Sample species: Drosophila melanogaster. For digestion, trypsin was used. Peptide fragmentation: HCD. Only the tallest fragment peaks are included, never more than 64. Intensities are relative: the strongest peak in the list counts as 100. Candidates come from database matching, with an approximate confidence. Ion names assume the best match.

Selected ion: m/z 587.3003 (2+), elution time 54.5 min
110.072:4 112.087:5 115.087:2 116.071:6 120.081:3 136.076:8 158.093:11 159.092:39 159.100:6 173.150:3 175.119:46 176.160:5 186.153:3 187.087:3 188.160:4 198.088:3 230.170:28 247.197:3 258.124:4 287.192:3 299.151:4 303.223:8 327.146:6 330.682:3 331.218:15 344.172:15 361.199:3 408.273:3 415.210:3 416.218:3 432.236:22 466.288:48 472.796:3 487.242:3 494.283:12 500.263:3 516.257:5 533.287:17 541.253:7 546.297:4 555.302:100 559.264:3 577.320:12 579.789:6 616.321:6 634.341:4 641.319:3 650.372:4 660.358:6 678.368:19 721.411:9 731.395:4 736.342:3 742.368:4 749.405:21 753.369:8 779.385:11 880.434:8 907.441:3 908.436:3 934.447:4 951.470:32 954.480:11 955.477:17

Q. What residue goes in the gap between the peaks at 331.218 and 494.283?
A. Difference 163.065, in line with tyrosine (Y) (residue mass 163.063).

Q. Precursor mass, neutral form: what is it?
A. Multiplying (m/z − 1.00728) by 2 gives a neutral mass of 1172.586 Da.

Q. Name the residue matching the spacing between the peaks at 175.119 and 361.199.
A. Here the gap is 186.080, a match for tryptophan (W) with its residue mass of 186.079.

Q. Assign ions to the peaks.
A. {"y1": 175.119, "y2": 361.199, "y3": 432.236, "y4": 533.287, "b1": 331.218, "b2": 494.283, "b3": 641.319, "b4": 742.368, "y1-NH3": 158.093, "y2-NH3": 344.172, "y3-NH3": 415.210, "y4-NH3": 516.257, "y5-CH4SO": 616.321, "y6-CH4SO": 779.385, "b3-CH4SO": 577.320, "b4-CH4SO": 678.368, "b5-CH4SO": 749.405, "a1": 303.223, "a2": 466.288, "prec-CH4SO(2+)": 555.302, "imm(R-NH3)": 112.087, "imm(Y)": 136.076, "imm(W)": 159.092, "tag ion": 230.170}

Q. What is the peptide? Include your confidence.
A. (tmt)-TYM(ox)TAWR
Confidence in the match: 99%

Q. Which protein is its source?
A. Small ribosomal subunit protein bS16m (mRpS16, Q9V6Y3), residues 104 to 110.

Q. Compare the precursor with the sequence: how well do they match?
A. The deviation from the calculated m/z of 587.2998 is +0.8 ppm.

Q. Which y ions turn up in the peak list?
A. y1, y2, y3 and y4.